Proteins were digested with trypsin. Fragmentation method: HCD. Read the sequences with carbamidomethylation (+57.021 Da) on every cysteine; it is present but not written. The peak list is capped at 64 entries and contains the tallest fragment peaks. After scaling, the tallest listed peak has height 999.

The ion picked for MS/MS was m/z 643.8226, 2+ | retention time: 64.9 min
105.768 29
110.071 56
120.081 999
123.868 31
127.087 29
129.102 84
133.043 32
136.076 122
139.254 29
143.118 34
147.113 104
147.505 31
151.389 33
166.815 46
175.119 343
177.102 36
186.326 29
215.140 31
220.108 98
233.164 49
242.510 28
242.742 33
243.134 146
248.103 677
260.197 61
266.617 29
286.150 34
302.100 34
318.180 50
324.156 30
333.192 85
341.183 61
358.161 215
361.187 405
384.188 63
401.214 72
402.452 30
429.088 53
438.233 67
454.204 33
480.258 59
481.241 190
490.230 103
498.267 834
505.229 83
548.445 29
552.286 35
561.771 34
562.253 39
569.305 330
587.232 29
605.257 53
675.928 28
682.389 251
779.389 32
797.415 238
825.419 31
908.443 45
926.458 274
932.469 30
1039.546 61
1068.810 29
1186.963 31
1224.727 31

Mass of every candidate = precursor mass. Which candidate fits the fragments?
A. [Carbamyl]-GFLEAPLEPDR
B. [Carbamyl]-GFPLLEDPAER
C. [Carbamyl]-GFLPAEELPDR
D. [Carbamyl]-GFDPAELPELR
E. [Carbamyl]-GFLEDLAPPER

E, that is, [Carbamyl]-GFLEDLAPPER.

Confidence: near certain
Labelled peaks:
  120.081 immonium F
  175.119 y1
  215.140 LE-CO internal
  220.108 a2
  243.134 LE internal
  248.103 b2
  286.150 y2-H2O
  324.156 PPE internal
  333.192 a3
  358.161 LED internal
  361.187 b3
  384.188 y3-NH3
  401.214 y3
  480.258 y4-H2O
  481.241 y4-NH3
  490.230 b4
  498.267 y4
  505.229 FLED internal
  569.305 y5
  605.257 b5
  682.389 y6
  797.415 y7
  908.443 y8-H2O
  926.458 y8
  1039.546 y9